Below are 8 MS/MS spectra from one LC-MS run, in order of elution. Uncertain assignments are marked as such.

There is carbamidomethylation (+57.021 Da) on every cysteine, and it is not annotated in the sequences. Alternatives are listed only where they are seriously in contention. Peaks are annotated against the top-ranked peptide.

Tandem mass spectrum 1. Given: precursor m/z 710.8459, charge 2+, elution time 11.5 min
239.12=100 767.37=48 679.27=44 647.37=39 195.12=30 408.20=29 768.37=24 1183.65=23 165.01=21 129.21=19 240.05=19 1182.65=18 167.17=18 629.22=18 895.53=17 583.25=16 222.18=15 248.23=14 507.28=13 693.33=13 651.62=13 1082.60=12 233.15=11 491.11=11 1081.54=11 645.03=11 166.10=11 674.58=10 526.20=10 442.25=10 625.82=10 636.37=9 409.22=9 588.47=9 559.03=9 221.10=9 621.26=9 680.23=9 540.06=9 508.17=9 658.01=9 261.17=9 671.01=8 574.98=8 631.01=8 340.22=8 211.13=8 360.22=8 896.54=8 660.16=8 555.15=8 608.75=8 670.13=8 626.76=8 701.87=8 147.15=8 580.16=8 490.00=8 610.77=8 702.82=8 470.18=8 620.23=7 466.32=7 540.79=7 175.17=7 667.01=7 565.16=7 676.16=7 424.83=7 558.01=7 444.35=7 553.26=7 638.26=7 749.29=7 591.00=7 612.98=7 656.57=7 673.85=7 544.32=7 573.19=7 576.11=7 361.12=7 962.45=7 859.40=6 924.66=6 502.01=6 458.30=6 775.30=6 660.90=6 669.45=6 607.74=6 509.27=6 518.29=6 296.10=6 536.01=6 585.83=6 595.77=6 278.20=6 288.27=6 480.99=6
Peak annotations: 147.15 (y1), 248.23 (y2), 408.20 (y3), 507.28 (y4), 767.37 (y6), 895.53 (y7), 1081.54 (y9), 1182.65 (y10), 239.12 (b2), 340.22 (b3), 526.20 (b5), 129.21 (y1-H2O), 749.29 (y6-H2O), 221.10 (b2-H2O), 636.37 (b6-H2O), 211.13 (a2), 701.87 (precursor-H2O^2+), 409.22 (y3 isotope), 768.37 (y6 isotope), 896.54 (y7 isotope)
First choice: THTGEKPYVCTK
Probability correct: 99%

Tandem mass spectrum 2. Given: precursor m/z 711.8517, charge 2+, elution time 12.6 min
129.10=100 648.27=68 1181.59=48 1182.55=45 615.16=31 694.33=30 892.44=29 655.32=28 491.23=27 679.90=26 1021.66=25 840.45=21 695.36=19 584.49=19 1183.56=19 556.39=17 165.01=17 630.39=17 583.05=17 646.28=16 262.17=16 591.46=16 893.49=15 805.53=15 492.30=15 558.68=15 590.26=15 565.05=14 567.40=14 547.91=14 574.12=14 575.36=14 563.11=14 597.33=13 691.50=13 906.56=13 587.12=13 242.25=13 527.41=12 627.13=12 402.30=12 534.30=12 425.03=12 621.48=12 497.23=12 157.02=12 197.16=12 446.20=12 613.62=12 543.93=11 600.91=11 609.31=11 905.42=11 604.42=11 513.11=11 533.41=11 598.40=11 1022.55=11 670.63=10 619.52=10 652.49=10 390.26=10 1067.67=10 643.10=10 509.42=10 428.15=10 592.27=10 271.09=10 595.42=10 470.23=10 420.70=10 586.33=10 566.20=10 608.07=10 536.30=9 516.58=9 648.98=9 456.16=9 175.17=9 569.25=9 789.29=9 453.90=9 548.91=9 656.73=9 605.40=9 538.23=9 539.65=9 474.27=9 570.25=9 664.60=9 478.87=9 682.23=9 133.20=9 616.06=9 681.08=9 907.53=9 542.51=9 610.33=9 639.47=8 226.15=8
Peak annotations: 175.17 (y1), 262.17 (y2), 390.26 (y3), 491.23 (y4), 691.50 (y6), 805.53 (y7), 892.44 (y8), 1021.66 (y9), 1181.59 (y10), 591.46 (y10^2+), 242.25 (b2), 402.30 (b3), 474.27 (y4-NH3), 590.26 (y5 or a5), 893.49 (y8 isotope), 1022.55 (y9 isotope), 1182.55 (y10 isotope)
First choice: IKCESNTVTQSR
Probability correct: 99%

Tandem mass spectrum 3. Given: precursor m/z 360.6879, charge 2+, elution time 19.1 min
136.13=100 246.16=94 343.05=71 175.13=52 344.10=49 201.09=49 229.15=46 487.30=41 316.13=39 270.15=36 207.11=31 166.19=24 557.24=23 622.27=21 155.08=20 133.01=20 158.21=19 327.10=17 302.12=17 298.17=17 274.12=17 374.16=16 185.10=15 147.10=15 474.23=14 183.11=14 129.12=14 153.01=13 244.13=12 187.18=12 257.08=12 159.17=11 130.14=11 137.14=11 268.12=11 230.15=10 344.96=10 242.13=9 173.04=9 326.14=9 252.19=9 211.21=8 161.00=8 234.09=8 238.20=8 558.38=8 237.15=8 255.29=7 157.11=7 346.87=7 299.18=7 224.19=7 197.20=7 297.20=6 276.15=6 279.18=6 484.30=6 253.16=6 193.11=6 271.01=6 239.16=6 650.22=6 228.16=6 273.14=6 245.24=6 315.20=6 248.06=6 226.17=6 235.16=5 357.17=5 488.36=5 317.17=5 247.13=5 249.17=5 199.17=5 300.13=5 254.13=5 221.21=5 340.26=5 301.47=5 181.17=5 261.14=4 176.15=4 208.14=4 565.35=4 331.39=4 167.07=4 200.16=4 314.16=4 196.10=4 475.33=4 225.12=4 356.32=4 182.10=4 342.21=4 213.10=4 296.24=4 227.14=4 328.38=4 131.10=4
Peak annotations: 147.10 (y1), 374.16 (y3), 129.12 (y1-H2O), 557.24 (b6-NH3), 161.00 (a2), 246.16 (y2 or b3), 558.38 (b6-NH3 isotope)
First choice: MGGTQVK
Probability correct: 80%

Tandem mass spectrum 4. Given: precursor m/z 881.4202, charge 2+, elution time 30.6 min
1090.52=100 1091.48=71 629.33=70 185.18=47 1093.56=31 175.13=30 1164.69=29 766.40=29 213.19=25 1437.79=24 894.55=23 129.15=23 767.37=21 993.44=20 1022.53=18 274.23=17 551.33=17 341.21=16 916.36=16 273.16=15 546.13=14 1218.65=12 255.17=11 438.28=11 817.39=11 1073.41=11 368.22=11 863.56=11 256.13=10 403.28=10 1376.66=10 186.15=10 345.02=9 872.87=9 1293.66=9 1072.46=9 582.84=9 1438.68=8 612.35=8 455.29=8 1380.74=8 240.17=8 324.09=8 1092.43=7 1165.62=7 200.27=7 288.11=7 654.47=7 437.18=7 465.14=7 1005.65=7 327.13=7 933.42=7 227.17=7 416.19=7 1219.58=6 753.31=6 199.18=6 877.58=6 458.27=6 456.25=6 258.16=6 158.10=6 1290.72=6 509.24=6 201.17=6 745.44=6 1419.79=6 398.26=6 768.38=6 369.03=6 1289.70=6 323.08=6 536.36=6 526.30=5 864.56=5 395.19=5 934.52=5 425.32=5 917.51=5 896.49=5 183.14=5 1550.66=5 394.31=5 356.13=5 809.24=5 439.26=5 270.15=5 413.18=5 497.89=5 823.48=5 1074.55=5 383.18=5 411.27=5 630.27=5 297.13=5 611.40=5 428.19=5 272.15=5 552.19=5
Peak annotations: 175.13 (y1), 551.33 (y5), 767.37 (y7), 896.49 (y8), 993.44 (y9), 1090.52 (y10), 546.13 (y10^2+), 1218.65 (y11), 1289.70 (y12), 1376.66 (y13), 745.44 (y14^2+), 817.39 (y16^2+), 186.15 (b2), 273.16 (b3), 272.15 (y2-H2O), 1072.46 (y10-H2O), 1073.41 (y10-NH3), 255.17 (b3-H2O), 368.22 (b4-H2O), 455.29 (b5-H2O), 526.30 (b6-H2O), 654.47 (b7-H2O), 552.19 (y5 isotope), 768.38 (y7 isotope), 1074.55 (y10-NH3 isotope), 1091.48 (y10 isotope), 1219.58 (y11 isotope)
First choice: QGSLSAKPPESEGFGDR
Probability correct: 99%

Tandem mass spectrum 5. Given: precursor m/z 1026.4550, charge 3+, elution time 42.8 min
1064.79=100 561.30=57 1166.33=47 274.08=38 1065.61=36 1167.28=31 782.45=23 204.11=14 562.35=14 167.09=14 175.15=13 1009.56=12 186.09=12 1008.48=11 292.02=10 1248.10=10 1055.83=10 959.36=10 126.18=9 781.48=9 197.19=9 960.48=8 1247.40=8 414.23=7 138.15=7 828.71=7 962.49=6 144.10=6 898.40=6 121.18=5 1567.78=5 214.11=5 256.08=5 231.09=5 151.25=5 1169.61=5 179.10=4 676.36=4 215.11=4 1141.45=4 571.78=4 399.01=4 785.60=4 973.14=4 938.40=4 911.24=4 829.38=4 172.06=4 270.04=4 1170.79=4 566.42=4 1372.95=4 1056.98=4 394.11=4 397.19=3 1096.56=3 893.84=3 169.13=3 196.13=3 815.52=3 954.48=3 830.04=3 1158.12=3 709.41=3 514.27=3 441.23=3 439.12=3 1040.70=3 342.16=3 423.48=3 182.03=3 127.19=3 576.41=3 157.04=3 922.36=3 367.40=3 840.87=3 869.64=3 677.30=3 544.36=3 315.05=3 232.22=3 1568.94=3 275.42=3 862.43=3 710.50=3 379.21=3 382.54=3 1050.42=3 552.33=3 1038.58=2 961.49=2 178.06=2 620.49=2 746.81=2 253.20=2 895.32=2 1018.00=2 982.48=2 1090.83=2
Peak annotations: 175.15 (y1), 274.08 (y2), 186.09 (y3^2+), 862.43 (y16^2+), 1166.33 (y22^2+), 439.12 (b4), 1064.79 (b21^2+), 1055.83 (b21-H2O^2+)
First choice: GM[+15.9949]AYGHIDSYGADDSEEEGAGPVERPPVR
Probability correct: 40%

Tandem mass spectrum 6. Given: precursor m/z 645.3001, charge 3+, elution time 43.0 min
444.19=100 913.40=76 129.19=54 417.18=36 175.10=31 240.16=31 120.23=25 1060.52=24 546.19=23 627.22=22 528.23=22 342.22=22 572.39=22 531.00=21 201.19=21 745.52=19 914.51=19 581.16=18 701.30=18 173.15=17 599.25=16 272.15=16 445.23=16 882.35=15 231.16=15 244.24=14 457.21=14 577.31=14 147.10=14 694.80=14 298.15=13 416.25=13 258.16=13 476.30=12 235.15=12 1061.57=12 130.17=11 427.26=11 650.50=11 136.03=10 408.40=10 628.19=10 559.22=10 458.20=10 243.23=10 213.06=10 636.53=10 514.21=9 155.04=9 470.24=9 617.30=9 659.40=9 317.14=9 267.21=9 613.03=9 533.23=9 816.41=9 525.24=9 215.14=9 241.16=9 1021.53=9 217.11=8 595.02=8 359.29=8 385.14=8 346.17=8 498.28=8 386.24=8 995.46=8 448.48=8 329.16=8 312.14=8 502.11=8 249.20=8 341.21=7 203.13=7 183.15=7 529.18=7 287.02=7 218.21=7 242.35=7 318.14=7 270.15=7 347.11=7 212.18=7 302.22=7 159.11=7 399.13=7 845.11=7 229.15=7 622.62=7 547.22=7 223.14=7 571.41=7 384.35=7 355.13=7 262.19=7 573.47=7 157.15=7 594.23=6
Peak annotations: 175.10 (y1), 444.19 (y4), 572.39 (y5), 701.30 (y6), 816.41 (y7), 913.40 (y8), 457.21 (y8^2+), 1060.52 (y9), 531.00 (y9^2+), 595.02 (y10^2+), 659.40 (y11^2+), 694.80 (y12^2+), 745.52 (y13^2+), 183.15 (b2), 298.15 (b3), 546.19 (b5), 1021.53 (b9), 157.15 (y1-H2O), 272.15 (y2-H2O), 329.16 (y3-H2O), 528.23 (b5-H2O), 599.25 (b6-H2O), 155.04 (a2), 270.15 (a3), 417.18 (a4), 617.30 (b6 or b11^2+), 547.22 (b5 isotope), 573.47 (y5 isotope), 914.51 (y8 isotope), 1061.57 (y9 isotope)
First choice: [-17.0265]-QADFTAEKFPDEKPGDR
Probability correct: 99%

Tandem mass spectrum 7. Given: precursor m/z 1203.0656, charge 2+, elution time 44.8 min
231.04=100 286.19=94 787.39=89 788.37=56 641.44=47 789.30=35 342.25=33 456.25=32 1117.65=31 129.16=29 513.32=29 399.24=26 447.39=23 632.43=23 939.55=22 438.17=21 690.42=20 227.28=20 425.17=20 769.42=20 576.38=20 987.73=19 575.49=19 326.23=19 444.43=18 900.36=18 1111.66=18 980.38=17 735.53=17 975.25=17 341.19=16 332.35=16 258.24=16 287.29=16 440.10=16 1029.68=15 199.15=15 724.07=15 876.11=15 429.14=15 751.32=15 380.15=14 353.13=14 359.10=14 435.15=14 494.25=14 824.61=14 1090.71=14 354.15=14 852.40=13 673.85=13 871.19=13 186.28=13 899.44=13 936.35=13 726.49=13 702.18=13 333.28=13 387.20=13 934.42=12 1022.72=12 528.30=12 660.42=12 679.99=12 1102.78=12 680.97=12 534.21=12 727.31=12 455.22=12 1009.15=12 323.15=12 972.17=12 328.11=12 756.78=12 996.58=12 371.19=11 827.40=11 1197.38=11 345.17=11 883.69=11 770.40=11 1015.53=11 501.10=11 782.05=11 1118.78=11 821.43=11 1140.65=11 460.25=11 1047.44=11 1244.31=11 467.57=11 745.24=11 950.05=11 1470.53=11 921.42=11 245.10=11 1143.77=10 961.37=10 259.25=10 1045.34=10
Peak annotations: 332.35 (y3), 447.39 (y4), 575.49 (y5), 690.42 (y6), 787.39 (y7), 900.36 (y8), 987.73 (y9), 286.19 (b3), 399.24 (b4), 129.16 (y1-H2O), 769.42 (y7-H2O), 494.25 (b5-H2O), 852.40 (b8-H2O), 371.19 (a4), 258.24 (a3 or y2-NH3), 770.40 (y7-H2O isotope), 788.37 (y7 isotope)
First choice: GDILLDENCCVESLPDKDGKK
Probability correct: 99%

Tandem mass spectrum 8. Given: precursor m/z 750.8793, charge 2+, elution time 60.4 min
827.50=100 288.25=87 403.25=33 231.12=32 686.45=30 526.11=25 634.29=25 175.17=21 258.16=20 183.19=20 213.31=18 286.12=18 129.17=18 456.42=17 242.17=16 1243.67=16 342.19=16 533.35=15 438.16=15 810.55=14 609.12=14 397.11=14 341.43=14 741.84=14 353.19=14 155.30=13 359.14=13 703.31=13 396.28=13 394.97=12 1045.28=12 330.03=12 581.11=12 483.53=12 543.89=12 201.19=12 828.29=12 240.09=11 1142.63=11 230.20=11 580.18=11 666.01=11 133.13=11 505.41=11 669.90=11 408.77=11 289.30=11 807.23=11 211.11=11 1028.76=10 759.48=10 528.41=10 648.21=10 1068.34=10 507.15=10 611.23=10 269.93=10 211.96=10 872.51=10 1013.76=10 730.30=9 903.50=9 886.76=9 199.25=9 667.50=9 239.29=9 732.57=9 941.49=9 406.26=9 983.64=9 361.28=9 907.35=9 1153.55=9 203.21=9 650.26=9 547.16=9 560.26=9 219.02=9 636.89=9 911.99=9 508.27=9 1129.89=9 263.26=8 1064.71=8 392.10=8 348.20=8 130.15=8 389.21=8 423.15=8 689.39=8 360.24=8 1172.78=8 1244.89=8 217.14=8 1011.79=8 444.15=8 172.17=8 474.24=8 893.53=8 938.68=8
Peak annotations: 175.17 (y1), 288.25 (y2), 403.25 (y3), 730.30 (y6), 827.50 (y7), 1142.63 (y10), 1243.67 (y11), 258.16 (b2), 359.14 (b3), 474.24 (b4), 983.64 (b9), 240.09 (b2-H2O), 342.19 (b3-NH3), 230.20 (a2), 533.35 (a5), 741.84 (precursor-H2O^2+)
First choice: QETDSIPLVDDIR
Probability correct: 99%

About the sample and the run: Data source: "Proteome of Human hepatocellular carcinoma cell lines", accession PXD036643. Species: Homo sapiens. Sample details: run type: fraction series; strain: HCCLM3; material: cultured cells; health: hepatocellular carcinoma; medium: DMEM with 10% fetal bovine serum; extract: whole-cell lysate tryptic peptides, high-pH reversed-phase fractionated; fraction: 2. Digestion protease: trypsin. The spectra come from Q Exactive HF, and fragmentation was by HCD. Fragment masses are of low resolution, good to about 0.5 m/z.